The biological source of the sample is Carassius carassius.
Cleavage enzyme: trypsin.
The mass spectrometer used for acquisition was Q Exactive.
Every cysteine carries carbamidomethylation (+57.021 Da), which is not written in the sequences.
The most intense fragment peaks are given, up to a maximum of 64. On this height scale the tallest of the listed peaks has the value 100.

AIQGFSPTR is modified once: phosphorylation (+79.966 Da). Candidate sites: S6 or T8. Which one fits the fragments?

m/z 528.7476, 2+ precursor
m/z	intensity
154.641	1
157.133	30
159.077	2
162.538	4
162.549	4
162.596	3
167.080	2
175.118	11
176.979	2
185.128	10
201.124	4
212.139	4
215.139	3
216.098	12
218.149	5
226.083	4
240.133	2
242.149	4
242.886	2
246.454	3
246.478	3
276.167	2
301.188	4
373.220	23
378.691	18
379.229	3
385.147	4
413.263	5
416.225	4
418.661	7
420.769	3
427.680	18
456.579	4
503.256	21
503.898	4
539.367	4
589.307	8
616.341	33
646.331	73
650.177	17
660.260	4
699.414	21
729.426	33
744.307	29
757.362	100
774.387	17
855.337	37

S6 carries the modification: AIQGFS(+79.97)PTR. Placement on S6 fits y2 at 276.167 and y3 at 373.220; placement on T8 does not.

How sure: 99%
Annotated peaks: 175.12 (y1 +R), 276.17 (y2 +T), 373.22 (y3 +P), 744.31 (y6 +GFS(+79.97)), 185.13 (b2 +AI), 589.31 (y5-H3PO4), 646.33 (y6-H3PO4), 774.39 (y7-H3PO4), 855.34 (y7-NH3), 427.68 (y7-H2O(2+)), 157.13 (a2), 242.15 (internal-IQ)